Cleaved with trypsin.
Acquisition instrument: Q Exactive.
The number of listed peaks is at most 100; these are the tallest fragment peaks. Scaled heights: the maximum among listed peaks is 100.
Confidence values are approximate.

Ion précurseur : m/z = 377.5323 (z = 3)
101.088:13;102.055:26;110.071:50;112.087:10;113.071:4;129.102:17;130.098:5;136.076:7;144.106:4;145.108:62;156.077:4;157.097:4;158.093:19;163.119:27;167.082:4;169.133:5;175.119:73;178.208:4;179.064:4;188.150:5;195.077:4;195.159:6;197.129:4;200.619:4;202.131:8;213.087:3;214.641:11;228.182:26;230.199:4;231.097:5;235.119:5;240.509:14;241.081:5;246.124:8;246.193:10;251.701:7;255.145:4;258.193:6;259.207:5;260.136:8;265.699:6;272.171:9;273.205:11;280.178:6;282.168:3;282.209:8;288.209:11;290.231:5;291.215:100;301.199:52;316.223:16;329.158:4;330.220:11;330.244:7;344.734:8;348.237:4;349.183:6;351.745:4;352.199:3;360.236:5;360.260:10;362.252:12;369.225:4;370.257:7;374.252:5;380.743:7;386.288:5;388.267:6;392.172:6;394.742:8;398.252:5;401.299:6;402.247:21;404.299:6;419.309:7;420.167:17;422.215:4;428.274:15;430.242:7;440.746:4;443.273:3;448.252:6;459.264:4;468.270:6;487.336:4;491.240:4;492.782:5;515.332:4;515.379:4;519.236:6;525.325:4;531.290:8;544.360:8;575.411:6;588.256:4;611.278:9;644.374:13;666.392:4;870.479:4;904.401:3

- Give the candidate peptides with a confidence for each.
  [+144.1021]-DC[+57.0215]VSPHK[+144.1021] (prob. 0.98)

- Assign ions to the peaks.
  110.071 → imm H
145.108 → intact tag
214.641 → y2++
260.136 → b1
273.205 → y1-H2O
291.215 → y1
392.172 → a2
420.167 → b2
428.274 → y2
491.240 → a3
519.236 → b3
525.325 → y3
588.256 → b4-H2O